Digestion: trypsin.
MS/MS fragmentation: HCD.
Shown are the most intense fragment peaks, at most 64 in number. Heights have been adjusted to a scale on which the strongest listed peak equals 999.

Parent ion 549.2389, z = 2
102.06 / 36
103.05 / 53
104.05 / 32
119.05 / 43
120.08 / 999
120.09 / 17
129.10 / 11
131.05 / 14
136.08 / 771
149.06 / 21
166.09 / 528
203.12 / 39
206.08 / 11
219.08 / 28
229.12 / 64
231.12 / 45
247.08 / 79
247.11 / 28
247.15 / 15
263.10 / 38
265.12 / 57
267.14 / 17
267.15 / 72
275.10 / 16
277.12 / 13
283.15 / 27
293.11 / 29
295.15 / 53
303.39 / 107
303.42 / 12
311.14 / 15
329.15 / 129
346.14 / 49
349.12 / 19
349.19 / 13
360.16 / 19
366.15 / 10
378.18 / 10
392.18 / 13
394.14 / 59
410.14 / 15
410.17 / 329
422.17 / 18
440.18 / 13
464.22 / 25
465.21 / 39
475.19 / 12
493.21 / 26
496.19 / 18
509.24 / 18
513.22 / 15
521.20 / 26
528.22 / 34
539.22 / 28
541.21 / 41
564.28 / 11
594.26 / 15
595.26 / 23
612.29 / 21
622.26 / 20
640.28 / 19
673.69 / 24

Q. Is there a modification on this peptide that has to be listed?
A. No, nothing to report.

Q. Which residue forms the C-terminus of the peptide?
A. Phenylalanine [F].

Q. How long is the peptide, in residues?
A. A total of 8 residues.

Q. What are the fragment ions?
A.
y1 166.09
y2 329.15
b2 295.15
b3 410.17
b4 541.21
b5 640.28
y2-H2O 311.14
y3-H2O 440.18
a2 267.15
a4 513.22
a5 612.29
int MV-CO 203.12
int DM-CO 219.08
int VE 229.12
int MV 231.12
int DM 247.08
int FD 263.10
int EY-CO 265.12
int EY-H2O 275.10
int EY 293.11
int DMV 346.14
int MVE 360.16
int VEY 392.18
int FDM 394.14
int DMVE 475.19
int FDMV 493.21
Imm-E 102.06
Imm-M 104.05
Imm-F 120.08
Imm-Y 136.08

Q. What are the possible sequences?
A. FFDMVEYF
Match probability: 0.99

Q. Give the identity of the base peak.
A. Peak at m/z 120.08, assigned Imm-F: the immonium ion of phenylalanine.

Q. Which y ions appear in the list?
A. y1 and y2.

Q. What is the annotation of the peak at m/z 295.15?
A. You are looking at b2 at m/z 295.15, which corresponds to the first 2 residues (FF), charge 1+.

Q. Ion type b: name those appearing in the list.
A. b2, b3, b4 and b5.